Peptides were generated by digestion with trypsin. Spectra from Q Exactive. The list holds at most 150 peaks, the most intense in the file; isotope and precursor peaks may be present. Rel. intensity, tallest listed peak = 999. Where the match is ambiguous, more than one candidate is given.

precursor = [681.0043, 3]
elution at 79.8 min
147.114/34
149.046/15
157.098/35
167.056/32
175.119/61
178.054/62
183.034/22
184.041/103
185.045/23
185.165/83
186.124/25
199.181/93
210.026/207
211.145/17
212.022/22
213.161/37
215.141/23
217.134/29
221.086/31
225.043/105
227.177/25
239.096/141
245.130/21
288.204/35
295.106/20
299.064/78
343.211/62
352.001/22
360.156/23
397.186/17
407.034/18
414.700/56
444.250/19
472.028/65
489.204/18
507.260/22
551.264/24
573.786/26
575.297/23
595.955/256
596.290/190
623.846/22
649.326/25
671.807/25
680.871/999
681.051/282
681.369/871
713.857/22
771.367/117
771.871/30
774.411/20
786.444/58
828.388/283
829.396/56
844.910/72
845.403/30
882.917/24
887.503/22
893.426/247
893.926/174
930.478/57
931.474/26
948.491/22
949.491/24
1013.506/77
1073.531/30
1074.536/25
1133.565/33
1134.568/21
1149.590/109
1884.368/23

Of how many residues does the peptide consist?
A total of 20 residues.

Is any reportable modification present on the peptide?
No.

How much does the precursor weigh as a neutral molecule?
Computed: 2039.991 Da. Method: (m/z − 1.00728) × 3.

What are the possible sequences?
VGVPFDEGNIGKPGSEDAPR (prob. 99%)

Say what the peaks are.
828.388 = y8+; 595.955 = y17+++; 893.426 = y17++; 596.290 = y17+++ isotope; 893.926 = y17++ isotope; 771.367 = y15++; 1013.506 = y10+; 844.910 = y16++; 343.211 = y3+; 175.119 = y1+; 414.700 = y8++; 829.396 = y8+ isotope; 157.098 = b2+; 771.871 = y15++ isotope; 649.326 = y13++; 360.156 = int PFD; 713.857 = y14++; 507.260 = y10++